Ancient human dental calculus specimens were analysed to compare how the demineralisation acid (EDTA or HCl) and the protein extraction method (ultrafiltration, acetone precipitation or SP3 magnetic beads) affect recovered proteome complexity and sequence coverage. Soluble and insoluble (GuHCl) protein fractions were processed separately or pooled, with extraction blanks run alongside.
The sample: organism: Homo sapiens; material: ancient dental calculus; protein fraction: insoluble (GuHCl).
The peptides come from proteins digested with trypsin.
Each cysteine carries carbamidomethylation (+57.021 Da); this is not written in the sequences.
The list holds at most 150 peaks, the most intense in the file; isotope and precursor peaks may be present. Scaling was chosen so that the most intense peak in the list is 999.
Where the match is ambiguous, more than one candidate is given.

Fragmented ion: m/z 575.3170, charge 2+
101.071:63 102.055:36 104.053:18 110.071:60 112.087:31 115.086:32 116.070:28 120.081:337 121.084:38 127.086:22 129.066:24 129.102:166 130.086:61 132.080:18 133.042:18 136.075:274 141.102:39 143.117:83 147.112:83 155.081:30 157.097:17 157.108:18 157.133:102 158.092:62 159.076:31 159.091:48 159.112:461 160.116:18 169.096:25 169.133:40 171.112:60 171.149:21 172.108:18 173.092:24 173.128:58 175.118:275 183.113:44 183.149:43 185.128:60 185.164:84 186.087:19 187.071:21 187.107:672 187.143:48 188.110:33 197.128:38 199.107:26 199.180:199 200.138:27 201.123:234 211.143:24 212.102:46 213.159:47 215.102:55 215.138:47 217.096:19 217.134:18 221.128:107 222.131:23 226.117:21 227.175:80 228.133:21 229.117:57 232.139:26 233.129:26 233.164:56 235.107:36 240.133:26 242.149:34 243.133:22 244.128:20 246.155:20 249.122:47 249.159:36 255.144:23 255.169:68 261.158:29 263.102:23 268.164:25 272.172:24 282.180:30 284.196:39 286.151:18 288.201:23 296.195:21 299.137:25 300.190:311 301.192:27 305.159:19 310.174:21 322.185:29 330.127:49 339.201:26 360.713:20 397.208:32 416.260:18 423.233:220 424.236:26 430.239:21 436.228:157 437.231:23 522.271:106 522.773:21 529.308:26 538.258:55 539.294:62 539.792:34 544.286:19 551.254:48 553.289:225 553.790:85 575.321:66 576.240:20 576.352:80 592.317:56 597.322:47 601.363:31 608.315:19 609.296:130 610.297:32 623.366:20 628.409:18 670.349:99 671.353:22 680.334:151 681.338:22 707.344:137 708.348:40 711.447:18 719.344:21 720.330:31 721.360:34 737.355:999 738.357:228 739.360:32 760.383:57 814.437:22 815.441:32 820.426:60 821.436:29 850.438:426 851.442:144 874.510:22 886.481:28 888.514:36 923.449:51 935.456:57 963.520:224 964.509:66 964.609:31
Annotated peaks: 175.12 is y1 | 322.19 is y2 | 423.23 is y3 | 538.26 is y4 | 609.30 is y5 | 680.33 is y6 | 737.36 is y7 | 850.44 is y8 | 963.52 is y9 | 187.11 is b2 | 300.19 is b3 | 157.11 is y1-18 | 158.09 is y1-17 | 305.16 is y2-17 | 719.34 is y7-18 | 720.33 is y7-17 | 169.10 is b2-18 | 282.18 is b3-18 | 159.11 is a2 | 101.07 is int(GA-28) | 129.07 is int(GA) | 143.12 is int(LG-28) | 159.08 is int(AD-28) | 171.11 is int(LG) | 185.16 is int(VL-28) | 187.07 is int(AD) | 199.18 is int(LL-28) | 213.16 is int(VL) | 221.13 is int(TF-28) | 227.18 is int(LL) | 242.15 is int(LGA) | 249.12 is int(TF) | 284.20 is int(LLG) | 112.09 is imm. R-17 | 120.08 is imm. F | 121.08 is imm. F 13C | 160.12 is a2 13C | 188.11 is b2 13C | 222.13 is int(TF-28) 13C | 301.19 is b3 13C | 424.24 is y3 13C | 610.30 is y5 13C | 681.34 is y6 13C | 738.36 is y7 13C | 739.36 is y7 13C2 | 851.44 is y8 13C
Call: SVLLGAADTFR
Probability correct: 99%
Modifications: none
Error: +0.4 ppm
Explained intensity: 56%
Bond coverage: 9 of 10
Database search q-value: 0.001
Precursor neutral mass: 1148.619 Da
Order taken from the database: S1-V2